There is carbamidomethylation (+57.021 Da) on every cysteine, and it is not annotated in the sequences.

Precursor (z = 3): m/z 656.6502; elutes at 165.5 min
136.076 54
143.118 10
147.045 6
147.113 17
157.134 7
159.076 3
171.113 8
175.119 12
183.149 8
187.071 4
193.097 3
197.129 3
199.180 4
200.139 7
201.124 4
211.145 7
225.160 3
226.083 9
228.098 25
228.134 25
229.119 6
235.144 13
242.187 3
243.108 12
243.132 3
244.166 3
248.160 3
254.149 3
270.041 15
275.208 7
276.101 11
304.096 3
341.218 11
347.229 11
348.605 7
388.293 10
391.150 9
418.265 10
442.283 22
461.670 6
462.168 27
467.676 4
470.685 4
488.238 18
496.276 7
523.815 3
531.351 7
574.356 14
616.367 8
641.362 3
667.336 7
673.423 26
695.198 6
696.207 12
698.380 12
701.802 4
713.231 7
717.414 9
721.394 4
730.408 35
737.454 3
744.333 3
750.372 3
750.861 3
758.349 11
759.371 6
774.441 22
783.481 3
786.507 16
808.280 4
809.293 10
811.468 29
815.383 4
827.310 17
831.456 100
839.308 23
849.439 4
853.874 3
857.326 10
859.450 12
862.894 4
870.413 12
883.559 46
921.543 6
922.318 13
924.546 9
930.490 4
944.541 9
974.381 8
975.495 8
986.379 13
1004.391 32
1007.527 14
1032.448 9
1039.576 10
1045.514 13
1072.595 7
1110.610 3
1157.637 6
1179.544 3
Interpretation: NQGGLGDINYPLVADLKK and an iron(III) ion in place of three protons (+52.911 Da), position not fixed by the fragments, probable, 90%
Fragment ions:
imm. Y 136.076
y1 147.113
b2-NH3 226.083
int. GGL 228.134
b2 243.108
y2 275.208
y3 388.293
y8++ 442.283
int. PLVAD 496.276
y9++ 523.815
y5 574.356
y6 673.423
b7 695.198
y7 786.507
b8 808.280
y8 883.559
b9 922.318

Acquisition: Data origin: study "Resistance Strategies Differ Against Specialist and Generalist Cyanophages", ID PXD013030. Conditions of this sample: organism: Synechococcus; treatment: cyanophage infection. Digest: trypsin. Spectra were acquired by HCD fragmentation; the instrument was Q Exactive.